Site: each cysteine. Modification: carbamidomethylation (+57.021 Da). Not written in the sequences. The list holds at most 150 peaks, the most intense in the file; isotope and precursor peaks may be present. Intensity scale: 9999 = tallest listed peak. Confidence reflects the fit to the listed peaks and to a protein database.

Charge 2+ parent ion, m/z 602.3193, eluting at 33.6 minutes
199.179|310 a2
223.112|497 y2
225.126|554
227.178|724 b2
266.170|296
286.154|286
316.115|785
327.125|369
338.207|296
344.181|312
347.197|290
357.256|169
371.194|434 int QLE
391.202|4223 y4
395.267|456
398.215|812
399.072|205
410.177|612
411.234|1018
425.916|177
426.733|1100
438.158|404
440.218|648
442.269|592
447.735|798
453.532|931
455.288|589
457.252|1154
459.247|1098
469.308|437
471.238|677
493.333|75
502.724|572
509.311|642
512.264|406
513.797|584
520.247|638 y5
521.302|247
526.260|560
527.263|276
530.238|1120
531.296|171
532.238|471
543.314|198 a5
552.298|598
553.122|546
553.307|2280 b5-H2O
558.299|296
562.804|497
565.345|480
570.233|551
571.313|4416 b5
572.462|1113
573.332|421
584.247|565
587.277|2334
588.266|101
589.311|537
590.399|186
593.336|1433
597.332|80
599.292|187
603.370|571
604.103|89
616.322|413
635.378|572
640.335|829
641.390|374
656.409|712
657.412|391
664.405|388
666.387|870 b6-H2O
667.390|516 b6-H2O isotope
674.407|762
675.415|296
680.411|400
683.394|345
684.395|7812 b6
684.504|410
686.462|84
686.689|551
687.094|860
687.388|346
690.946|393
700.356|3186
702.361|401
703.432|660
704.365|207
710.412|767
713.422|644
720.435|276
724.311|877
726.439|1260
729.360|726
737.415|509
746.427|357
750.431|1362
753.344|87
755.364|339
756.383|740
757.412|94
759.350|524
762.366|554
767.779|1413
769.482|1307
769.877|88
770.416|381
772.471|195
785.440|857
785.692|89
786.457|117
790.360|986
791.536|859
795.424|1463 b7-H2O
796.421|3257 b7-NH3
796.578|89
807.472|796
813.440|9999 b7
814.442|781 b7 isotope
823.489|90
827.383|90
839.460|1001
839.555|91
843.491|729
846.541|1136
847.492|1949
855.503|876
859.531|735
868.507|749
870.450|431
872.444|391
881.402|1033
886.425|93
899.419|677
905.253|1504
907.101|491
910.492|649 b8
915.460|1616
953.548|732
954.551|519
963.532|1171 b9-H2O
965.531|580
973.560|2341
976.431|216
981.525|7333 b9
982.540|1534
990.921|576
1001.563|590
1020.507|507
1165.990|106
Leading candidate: IIDTQLEPAFG (confident)
Modified residues: none | Formula: C55H86N12O18 | Theoretical neutral mass: 1202.6183 Da | Mass error: +4.8 ppm | Cleavages seen: 6 of 10 | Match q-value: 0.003

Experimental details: The specimen is from Phytophthora nicotianae. Sample details: material: zoospore flagella membrane fraction; time: zoospore stage; medium: V8 liquid medium, then 2% water agar for 7 days, zoospores released in water; extract: membrane-enriched (Mem-PER), SDS-PAGE gel band in-gel tryptic digest. Protein cleavage by trypsin. Note that the instrument was timsTOF Pro.